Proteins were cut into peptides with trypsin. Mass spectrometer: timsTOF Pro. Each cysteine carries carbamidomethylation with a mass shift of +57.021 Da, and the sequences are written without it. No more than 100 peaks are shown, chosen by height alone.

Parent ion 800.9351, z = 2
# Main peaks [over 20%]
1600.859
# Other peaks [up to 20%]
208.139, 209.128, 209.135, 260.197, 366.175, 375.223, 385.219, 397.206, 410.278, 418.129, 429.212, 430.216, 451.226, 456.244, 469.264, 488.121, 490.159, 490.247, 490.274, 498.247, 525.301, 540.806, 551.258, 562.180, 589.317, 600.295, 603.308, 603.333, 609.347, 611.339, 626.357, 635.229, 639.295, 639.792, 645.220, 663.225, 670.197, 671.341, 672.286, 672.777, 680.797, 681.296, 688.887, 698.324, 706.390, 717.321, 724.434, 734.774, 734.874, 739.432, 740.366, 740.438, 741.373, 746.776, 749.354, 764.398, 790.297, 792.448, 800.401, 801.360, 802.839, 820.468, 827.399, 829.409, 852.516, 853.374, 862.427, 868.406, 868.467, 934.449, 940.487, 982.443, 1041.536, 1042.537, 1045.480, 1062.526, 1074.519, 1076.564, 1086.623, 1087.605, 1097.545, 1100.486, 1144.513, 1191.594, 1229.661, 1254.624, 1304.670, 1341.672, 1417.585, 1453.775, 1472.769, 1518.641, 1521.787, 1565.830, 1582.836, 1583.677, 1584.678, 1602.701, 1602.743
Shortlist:
1. KPALDTLLCVDDLK	near certain
Molecular formula: C70H121N17O23S | Precursor error: +0.9 ppm | Share of listed intensity explained: 52% | Cleavages seen: 11 of 13 | Stretches of unproven order: P2-A3, L13-K14
Assigned peaks: 1600.859 [prec], 1472.769 [y13], 862.427 [y7], 852.516 [b8], 1076.564 [y9], 490.247 [y4], 626.357 [b6], 749.354 [y6], 1191.594 [y10], 589.317 [y5], 375.223 [y3], 410.278 [b4], 525.301 [b5], 209.128 [b2-NH3], 671.341 [b12^2], 739.432 [b7], 740.438 [b7 isotope], 1304.670 [y11], 260.197 [y2], 1341.672 [b12]